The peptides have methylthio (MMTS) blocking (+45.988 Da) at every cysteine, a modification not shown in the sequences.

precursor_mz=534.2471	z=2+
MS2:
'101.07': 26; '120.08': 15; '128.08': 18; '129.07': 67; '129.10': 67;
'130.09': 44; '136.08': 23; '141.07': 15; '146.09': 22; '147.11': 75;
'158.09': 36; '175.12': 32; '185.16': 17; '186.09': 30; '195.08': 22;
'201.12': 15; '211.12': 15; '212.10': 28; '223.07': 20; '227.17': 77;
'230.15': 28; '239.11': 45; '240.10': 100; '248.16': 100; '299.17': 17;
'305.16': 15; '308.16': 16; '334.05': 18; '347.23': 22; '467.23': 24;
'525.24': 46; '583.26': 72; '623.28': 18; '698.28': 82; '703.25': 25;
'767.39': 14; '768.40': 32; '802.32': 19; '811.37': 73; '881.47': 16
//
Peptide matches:
- QQLDSCVTK (almost certain)
Monoisotopic mass: 1066.4787 Da | Precursor mass error: +0.9 ppm | Explained intensity: 60% | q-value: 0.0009 | Protein match: Protein FAM136A (FAM136A, Q96C01) | Residues: 105-113 | Species: Homo sapiens | Neutral mass: 1066.480 Da
Annotation: 147.11 -> y1; 248.16 -> y2; 347.23 -> y3; 583.26 -> y5; 698.28 -> y6; 811.37 -> y7; 129.10 -> y1-H2O; 130.09 -> y1-NH3; 230.15 -> y2-H2O; 239.11 -> b2-H2O; 240.10 -> b2-NH3; 467.23 -> b4-H2O; 703.25 -> b6-H2O; 802.32 -> b7-H2O; 101.07 -> a1; 525.24 -> parent-H2O++; 201.12 -> internal VT

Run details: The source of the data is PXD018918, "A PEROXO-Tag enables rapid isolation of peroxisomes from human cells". The sample derives from Homo sapiens. Sample conditions: strain: HEK293T; material: whole-cell lysate; extract: none (whole-cell digest); pool: Control-PEROXO and HA-PEROXO cells combined, high pH fractionated. Cleavage enzyme: trypsin. Recorded on Q Exactive HF-X.